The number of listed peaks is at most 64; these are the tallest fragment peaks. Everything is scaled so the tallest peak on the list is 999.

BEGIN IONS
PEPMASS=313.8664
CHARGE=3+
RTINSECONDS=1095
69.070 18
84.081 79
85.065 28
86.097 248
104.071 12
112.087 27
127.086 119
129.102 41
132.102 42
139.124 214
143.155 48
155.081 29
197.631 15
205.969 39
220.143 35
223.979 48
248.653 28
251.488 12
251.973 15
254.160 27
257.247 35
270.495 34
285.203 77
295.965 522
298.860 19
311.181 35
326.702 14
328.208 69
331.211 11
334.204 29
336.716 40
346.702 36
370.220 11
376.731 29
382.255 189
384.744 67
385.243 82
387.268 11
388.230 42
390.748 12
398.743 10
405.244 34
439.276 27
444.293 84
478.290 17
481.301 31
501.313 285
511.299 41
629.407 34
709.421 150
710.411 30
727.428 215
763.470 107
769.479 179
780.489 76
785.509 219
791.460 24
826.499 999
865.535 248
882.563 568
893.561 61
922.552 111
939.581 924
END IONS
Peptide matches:
* GPRKGGRVI | 0.99
Chemical formula: C40H74N16O10; Mass error: -0.0 ppm; Measured neutral mass: 938.577 Da
Ion assignments: y1 132.102; y3 387.268; y4 444.293; y5 501.313; y6 629.407; y7 785.509; y8 882.563; b2 155.081; b3 311.181; b4 439.276; b4(2+) 220.143; b5(2+) 248.653; b7 709.421; y7-NH3(2+) 384.744; y8-NH3 865.535; b5-H2O 478.290; b7-NH3(2+) 346.702; b8-NH3 791.460; a2 127.086; precursor 939.581; internal GGRV 370.220; internal PRK 382.255; immonium K-NH3 84.081; immonium L/I 86.097; immonium R-NH3 112.087

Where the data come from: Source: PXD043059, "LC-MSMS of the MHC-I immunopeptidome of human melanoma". Organism(s): Homo sapiens. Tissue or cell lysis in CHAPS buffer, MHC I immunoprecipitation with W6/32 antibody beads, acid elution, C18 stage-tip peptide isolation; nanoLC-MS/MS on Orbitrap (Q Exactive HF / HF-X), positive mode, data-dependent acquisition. Conditions of this sample: extract: MHC class I immunoprecipitated peptides. Digestion: none; peptides measured without protease treatment.